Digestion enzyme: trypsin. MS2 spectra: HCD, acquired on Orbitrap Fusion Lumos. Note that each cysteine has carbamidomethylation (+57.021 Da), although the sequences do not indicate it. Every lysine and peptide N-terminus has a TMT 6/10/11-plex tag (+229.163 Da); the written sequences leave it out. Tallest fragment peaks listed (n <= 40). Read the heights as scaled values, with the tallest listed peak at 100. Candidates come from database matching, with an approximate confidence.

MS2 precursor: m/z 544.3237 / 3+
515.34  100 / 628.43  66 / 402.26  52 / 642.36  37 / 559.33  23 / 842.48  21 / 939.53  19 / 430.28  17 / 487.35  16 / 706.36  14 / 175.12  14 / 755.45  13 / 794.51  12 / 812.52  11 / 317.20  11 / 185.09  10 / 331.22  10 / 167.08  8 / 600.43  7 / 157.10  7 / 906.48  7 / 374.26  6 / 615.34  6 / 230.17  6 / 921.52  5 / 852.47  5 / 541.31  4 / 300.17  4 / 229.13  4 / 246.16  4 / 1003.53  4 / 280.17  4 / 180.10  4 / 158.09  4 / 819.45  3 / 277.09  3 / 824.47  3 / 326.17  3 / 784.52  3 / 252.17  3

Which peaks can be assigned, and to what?
175.12 -> y1 +R, 246.16 -> y2 +A, 317.20 -> y3 +A, 430.28 -> y4 +I, 559.33 -> y5 +E, 280.17 -> y5++, 706.36 -> y6 +M[+15.9949], 819.45 -> y7 +I, 906.48 -> y8 +S, 1003.53 -> y9 +P, 331.22 -> b1 +T, 402.26 -> b2 +A, 515.34 -> b3 +L, 628.43 -> b4 +L, 812.52 -> b6 +PS, 158.09 -> y1-NH3, 229.13 -> y2-NH3, 300.17 -> y3-NH3, 541.31 -> y5-H2O, 755.45 -> y7-CH4SO, 842.48 -> y8-CH4SO, 939.53 -> y9-CH4SO, 642.36 -> y12-NH3++, 794.51 -> b6-H2O, 374.26 -> a2, 487.35 -> a3, 600.43 -> a4, 784.52 -> a6, 157.10 -> internal PS-CO, 167.08 -> internal PS-H2O, 185.09 -> internal PS, 277.09 -> internal M[+15.9949]E, 230.17 -> whole tag

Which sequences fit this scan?
1) TALLPSIM[+15.9949]EIAAR: very strong, 99%

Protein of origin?
Phenylalanine--tRNA ligase beta subunit (pheT, B8G0L9), residues 552 to 564.

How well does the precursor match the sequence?
A theoretical m/z of 544.3182 puts the error at +10.2 ppm.

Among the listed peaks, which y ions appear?
y1, y2, y3, y4, y5, y6, y7, y8 and y9.